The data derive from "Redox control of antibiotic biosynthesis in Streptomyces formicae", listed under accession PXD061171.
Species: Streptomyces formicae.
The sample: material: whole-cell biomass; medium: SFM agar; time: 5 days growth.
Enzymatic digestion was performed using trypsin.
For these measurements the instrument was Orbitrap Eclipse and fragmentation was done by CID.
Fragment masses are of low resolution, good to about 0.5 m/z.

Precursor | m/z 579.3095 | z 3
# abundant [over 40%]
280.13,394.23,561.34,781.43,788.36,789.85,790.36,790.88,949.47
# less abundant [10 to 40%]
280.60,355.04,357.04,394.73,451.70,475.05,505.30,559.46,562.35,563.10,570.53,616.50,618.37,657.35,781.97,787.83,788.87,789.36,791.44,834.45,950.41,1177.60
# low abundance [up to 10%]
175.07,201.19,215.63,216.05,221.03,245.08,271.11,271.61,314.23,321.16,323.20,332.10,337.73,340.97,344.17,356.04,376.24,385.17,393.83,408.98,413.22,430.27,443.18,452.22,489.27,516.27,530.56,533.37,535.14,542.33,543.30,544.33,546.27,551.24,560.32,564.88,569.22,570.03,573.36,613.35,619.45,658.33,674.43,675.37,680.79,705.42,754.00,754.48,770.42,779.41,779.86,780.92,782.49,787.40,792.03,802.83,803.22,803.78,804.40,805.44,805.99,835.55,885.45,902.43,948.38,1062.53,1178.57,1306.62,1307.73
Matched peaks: 175.07 y1 +R, 430.27 y3 +VR, 215.63 y3 2+, 559.46 y4 +E, 280.13 y4 2+, 674.43 y5 +D, 787.40 y6 +I, 394.23 y6 2+, 902.43 y7 +D, 451.70 y7 2+, 516.27 y8 2+ +E, 616.50 y10 2+ +IS, 680.79 y11 2+ +E, 376.24 b1 +(tmtpro)-A, 505.30 b2 +E, 618.37 b3 +I, 705.42 b4 +S, 834.45 b5 +E, 949.47 b6 +D, 475.05 b6 2+, 1062.53 b7 +I, 1177.60 b8 +D, 1306.62 b9 +E, 781.43 b11 2+ +VR, 314.23 y2-NH3, 542.33 y4-NH3, 657.35 y5-NH3, 573.36 prec-H2O 3+, 543.30 y4-NH3 isotope, 560.32 y4 isotope, 619.45 b3 isotope, 658.33 y5-NH3 isotope, 675.37 y5 isotope, 835.55 b5 isotope, 950.41 b6 isotope, 1178.57 b8 isotope, 1307.73 b9 isotope
Candidate peptides:
  (tmtpro)-AEISEDIDEVRR	0.99
Mods: a TMTpro tag on the N-terminus | Elemental formula: C66[13C]7H123N19[15N]2O27 | Calculated mass: 1734.9073 Da | Mass error: -0.4 ppm | Cleavages seen: 10 of 11 | Residues the ladder does not order: V10-R11